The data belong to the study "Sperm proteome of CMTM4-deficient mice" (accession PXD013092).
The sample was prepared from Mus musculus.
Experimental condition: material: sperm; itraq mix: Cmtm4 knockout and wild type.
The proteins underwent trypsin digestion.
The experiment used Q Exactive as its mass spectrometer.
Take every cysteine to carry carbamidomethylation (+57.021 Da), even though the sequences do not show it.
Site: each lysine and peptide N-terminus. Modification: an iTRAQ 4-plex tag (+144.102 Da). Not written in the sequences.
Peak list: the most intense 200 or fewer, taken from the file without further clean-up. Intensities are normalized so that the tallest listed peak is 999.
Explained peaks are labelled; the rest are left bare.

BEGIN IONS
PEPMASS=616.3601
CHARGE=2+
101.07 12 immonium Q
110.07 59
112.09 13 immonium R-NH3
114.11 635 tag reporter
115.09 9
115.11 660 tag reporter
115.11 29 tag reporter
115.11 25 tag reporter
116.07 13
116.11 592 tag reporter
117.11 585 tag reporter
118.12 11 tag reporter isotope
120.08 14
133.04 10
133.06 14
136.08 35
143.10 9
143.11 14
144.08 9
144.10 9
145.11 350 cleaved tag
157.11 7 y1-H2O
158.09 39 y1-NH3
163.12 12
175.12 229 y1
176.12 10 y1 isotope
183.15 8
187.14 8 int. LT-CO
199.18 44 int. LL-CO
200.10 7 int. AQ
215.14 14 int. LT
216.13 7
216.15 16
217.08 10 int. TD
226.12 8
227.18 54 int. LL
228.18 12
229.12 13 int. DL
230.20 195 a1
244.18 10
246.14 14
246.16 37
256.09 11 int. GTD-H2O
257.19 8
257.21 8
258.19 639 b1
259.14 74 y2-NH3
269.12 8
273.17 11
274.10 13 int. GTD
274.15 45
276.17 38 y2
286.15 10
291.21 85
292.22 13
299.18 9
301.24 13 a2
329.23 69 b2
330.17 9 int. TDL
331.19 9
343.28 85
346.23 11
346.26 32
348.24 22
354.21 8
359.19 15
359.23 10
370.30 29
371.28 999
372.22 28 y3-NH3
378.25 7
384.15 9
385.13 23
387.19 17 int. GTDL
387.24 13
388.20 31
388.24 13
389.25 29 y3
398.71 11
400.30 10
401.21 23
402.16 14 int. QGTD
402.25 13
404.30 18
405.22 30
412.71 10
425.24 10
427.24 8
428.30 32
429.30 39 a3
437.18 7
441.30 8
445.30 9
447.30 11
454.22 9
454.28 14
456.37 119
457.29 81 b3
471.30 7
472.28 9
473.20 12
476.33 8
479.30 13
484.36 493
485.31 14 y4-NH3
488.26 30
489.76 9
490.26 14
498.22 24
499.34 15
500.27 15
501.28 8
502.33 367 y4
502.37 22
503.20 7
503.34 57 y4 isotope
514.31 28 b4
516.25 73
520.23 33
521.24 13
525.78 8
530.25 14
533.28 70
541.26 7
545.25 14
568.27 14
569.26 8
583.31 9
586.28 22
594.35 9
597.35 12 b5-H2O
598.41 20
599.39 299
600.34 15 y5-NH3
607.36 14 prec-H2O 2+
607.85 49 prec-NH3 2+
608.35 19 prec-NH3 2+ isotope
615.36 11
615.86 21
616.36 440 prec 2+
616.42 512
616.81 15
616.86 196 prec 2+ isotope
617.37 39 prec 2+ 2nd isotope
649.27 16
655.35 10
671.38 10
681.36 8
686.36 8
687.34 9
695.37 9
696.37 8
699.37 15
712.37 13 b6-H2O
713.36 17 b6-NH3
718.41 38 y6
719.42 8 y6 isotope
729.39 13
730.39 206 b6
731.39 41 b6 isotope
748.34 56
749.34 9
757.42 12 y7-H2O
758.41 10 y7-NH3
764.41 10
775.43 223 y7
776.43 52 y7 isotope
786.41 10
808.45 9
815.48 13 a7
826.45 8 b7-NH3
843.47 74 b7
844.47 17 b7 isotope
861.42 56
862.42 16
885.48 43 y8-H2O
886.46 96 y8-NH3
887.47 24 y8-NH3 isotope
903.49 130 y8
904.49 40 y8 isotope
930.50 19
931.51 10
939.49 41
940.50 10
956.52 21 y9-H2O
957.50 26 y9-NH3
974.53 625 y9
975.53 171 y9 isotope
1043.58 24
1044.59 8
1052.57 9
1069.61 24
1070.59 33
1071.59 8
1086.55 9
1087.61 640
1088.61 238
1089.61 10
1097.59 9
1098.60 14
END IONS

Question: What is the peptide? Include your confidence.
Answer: {"LAQGTDLLTR": "99%"}

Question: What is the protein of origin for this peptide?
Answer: Tektin-like protein 1 (Tektl1, Q9D4K7), residues 415 to 424.

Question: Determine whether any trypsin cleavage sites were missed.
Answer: No site was missed.